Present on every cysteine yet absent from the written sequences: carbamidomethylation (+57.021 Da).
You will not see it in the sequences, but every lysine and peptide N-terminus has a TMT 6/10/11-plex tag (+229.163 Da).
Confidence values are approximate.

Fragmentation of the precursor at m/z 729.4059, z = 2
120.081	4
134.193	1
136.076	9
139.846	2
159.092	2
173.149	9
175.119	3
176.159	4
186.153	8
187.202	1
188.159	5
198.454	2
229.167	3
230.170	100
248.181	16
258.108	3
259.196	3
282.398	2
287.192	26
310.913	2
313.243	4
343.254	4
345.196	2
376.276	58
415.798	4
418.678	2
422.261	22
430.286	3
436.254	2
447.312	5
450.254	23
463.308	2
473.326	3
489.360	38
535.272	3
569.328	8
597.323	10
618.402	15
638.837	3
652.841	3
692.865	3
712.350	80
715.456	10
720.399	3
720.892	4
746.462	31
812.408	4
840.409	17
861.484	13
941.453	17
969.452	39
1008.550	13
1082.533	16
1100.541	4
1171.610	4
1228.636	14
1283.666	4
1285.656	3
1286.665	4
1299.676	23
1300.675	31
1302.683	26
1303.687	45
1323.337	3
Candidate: GYFDQELK
Reliability: 0.99
PTMs: only the fixed ones; Formula: C62[13C]8H106N12[15N]2O19; Mass error: +0.3 ppm; Backbone bonds with an ion: 7 of 7; Organism: Homo sapiens; Residues whose order the peaks leave open: none
Identified fragments:
230.170 → whole tag
712.350 → b4
376.276 → y1
969.452 → b6
489.360 → y2
746.462 → y4
287.192 → b1
450.254 → b2
422.261 → a2
840.409 → b5
941.453 → a6
1082.533 → b7
618.402 → y3
1008.550 → y6
861.484 → y5
597.323 → b3
136.076 → imm(Y)
569.328 → a3
1171.610 → y7
120.081 → imm(F)
720.892 → p-NH3++
812.408 → a5
720.399 → p-H2O++
259.196 → a1
258.108 → internal-QE

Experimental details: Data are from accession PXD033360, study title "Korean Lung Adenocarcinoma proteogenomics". Organism of origin: Homo sapiens. Sample conditions: material: lung tissue; clinical group: never-smoker lung adenocarcinoma without EGFR or ALK alteration; extract: tryptic peptides, high-pH reversed-phase fraction, global proteome; fraction: 12. Digestion: trypsin. Note that the data were acquired on Q Exactive with HCD fragmentation.